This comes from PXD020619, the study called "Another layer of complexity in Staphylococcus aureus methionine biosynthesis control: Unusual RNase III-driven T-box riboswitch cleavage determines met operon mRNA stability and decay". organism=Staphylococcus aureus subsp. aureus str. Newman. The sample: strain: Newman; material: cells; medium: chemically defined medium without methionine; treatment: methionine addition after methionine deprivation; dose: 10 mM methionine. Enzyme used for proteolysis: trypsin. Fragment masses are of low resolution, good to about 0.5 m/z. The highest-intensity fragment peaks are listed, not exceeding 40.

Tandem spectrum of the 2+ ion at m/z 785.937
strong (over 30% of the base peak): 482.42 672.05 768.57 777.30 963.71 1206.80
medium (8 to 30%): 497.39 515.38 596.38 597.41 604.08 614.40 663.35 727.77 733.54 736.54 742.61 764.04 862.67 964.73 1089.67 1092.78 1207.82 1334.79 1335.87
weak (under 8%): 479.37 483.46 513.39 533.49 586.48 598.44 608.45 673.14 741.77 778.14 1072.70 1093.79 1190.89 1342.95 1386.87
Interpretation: VEK[+8.0142]NETEK[+8.0142]DALIR[+10.0083] (prob. 0.99)
Modified residues: a heavy SILAC label on K3, a heavy SILAC label on K8 and a heavy SILAC label on R13 | Calculated mass: 1569.8573 Da | Intensity explained: 64% | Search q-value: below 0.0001 | Protein: 8-oxo-dGTP diphosphatase (NWMN_2387, A0A0H3KAH9) | Residues: 40-52 | Measured neutral mass: 1569.859 Da
Assignments: 479.37: b4 | 482.42: y4 | 483.46: y4 iso1 | 597.41: y5 | 598.44: y5 iso1 | 604.08: y10^2+ | 608.45: b5 | 672.05: y11^2+ | 733.54: y6 | 736.54: y12^2+ | 777.30: precursor-H2O^2+ | 862.67: y7 | 963.71: y8 | 964.73: y8 iso1 | 1072.70: b9-NH3 | 1089.67: b9 | 1092.78: y9 | 1093.79: y9 iso1 | 1206.80: y10 | 1207.82: y10 iso1 | 1342.95: y11 | 1386.87: b12